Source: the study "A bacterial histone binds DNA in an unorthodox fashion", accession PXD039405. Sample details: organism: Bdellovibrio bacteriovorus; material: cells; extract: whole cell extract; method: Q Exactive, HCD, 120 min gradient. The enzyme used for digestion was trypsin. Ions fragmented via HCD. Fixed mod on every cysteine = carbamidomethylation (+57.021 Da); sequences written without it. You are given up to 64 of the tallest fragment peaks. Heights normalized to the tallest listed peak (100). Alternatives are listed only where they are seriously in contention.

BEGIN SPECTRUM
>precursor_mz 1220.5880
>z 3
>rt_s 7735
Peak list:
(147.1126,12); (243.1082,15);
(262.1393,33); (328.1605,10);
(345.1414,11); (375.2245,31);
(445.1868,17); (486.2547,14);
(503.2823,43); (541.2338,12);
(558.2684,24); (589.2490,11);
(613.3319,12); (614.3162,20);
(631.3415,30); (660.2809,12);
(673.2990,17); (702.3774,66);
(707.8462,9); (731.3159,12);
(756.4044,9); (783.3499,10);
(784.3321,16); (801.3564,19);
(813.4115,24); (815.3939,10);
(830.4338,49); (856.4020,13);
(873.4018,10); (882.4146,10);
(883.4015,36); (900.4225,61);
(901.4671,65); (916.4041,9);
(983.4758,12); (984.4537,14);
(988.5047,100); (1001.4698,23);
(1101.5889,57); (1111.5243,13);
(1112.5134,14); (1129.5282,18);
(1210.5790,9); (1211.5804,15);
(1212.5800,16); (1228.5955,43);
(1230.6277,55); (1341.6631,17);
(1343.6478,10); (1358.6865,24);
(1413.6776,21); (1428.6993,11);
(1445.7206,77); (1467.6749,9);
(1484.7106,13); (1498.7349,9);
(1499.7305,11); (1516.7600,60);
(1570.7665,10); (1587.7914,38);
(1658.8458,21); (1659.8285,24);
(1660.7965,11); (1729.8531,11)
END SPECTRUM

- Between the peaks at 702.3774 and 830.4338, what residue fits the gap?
  A difference of 128.0564 is observed; it matches glutamine (Q), residue mass 128.0586.

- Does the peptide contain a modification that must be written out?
  No reportable modification.

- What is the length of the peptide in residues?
  Peptide length = 35 residues.

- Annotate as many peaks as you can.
  * 147.1126 = y1
* 243.1082 = NQ internal
* 262.1393 = y2
* 328.1605 = QAQ internal
* 345.1414 = SQE internal
* 375.2245 = y3
* 445.1868 = b4
* 486.2547 = y4-NH3
* 503.2823 = y4
* 558.2684 = b5
* 613.3319 = y5-H2O
* 614.3162 = y5-NH3
* 631.3415 = y5
* 673.2990 = b6
* 702.3774 = y6
* 783.3499 = b7-H2O
* 784.3321 = b7-NH3
* 801.3564 = b7
* 813.4115 = y7-NH3
* 830.4338 = y7
* 882.4146 = b8-H2O
* 883.4015 = b8-NH3
* 900.4225 = b8
* 901.4671 = y8
* 984.4537 = b9-NH3
* 988.5047 = y9
* 1001.4698 = b9
* 1101.5889 = y10
* 1111.5243 = b10-H2O
* 1112.5134 = b10-NH3
* 1129.5282 = b10
* 1210.5790 = b11-H2O
* 1211.5804 = b11-NH3
* 1212.5800 = b11-NH3 iso1
* 1228.5955 = b11
* 1230.6277 = y11
* 1341.6631 = y12-NH3
* 1358.6865 = y12
* 1413.6776 = b13
* 1428.6993 = y13-NH3
* 1445.7206 = y13
* 1467.6749 = b14-NH3
* 1484.7106 = b14
* 1498.7349 = y14-H2O
* 1499.7305 = y14-NH3
* 1516.7600 = y14
* 1570.7665 = y15-NH3
* 1587.7914 = y15
* 1658.8458 = y16
* 1729.8531 = y17

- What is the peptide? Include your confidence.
  * AMNQLDQVTQVNAATSEEAAAASQELSAQAQQLDK (secure, 99%)

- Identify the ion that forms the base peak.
  Assignment for m/z 988.5047: y9, i.e. the last 9 residues (SAQAQQLDK), charge 1+.

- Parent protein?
  Chemotaxis protein (B9G79_12120, A0A1Z3N9V4, Bdellovibrio bacteriovorus), residues 429 to 463; number of other genes with the same peptide: 1.